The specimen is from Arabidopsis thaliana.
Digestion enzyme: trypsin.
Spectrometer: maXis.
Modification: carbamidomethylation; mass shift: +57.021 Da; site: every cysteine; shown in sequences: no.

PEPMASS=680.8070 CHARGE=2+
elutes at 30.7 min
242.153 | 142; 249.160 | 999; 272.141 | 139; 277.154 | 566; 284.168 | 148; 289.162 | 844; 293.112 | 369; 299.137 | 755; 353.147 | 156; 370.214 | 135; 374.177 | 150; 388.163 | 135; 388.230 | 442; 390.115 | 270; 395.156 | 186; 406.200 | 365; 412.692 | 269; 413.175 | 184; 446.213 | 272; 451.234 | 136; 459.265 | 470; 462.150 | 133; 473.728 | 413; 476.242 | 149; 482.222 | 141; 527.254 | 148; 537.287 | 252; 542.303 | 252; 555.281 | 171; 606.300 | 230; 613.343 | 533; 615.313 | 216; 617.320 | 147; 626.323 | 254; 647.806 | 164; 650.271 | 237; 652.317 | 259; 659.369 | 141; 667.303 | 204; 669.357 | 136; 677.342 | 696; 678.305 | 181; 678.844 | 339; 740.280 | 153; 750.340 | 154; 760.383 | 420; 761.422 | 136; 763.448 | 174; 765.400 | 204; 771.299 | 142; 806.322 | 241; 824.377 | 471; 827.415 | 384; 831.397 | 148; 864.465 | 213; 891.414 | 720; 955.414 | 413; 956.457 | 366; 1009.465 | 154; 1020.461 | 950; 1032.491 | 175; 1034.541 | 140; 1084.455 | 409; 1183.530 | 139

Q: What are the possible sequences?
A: IYEMM[Oxidation]AM[Oxidation]AVGGR (very strong)

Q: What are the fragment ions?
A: 249.160 -> a2, 277.154 -> b2, 289.162 -> y3, 388.230 -> y4, 406.200 -> b3, 412.692 -> y8++, 459.265 -> y5, 542.303 -> y6-CH4SO, 606.300 -> y6, 613.343 -> y7-CH4SO, 677.342 -> y7, 824.377 -> y8, 891.414 -> y9-CH4SO, 955.414 -> y9, 1020.461 -> y10-CH4SO, 1084.455 -> y10, 1183.530 -> y11-CH4SO